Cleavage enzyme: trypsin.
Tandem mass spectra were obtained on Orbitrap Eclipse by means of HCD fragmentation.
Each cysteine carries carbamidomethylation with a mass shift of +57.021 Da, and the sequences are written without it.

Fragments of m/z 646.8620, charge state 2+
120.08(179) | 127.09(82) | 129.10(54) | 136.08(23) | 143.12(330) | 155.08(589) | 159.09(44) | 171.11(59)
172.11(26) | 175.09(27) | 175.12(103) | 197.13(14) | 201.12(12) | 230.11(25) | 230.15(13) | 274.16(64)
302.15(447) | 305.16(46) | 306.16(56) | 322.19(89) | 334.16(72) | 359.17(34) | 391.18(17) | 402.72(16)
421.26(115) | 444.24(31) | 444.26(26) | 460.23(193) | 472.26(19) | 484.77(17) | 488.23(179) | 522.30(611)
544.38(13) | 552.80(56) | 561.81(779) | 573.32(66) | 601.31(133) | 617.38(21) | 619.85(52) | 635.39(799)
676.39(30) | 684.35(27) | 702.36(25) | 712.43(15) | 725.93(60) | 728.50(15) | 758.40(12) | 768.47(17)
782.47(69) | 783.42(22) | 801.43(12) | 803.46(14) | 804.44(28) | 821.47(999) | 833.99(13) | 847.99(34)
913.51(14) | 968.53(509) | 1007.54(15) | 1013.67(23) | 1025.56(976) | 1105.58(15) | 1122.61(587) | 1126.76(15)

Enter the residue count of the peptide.
Residue count: 11.

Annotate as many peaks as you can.
ion	m/z
y1	175.12
y2	322.19
y3	421.26
y4	522.30
y5	635.39
y6	821.47
y7	968.53
y7^2+	484.77
y8	1025.56
y9	1122.61
y9^2+	561.81
b2	171.11
b5	472.26
y2-NH3	305.16
y5-H2O	617.38
y6-H2O	803.46
y6-NH3	804.44
y6-NH3^2+	402.72
y8-H2O	1007.54
y9-NH3	1105.58
y9-H2O^2+	552.80
a2	143.12
a5	444.26
internal PG-CO	127.09
internal PG	155.08
internal TV	201.12
internal PGF	302.15
internal FW-CO	306.16
internal FW	334.16
internal GFW	391.18
internal PGFW	488.23
internal PGFWL	601.31
internal PGFWLT	702.36
imm(F)	120.08
imm(W)	159.09

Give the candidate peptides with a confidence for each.
GIPGFWLTVFR (confidence 99%)
Probably co-isolated: IGIAEQSLLTALAIGLVKK (3+), giving y5 544.38, y7 728.50, y10 1013.67, y11 1126.76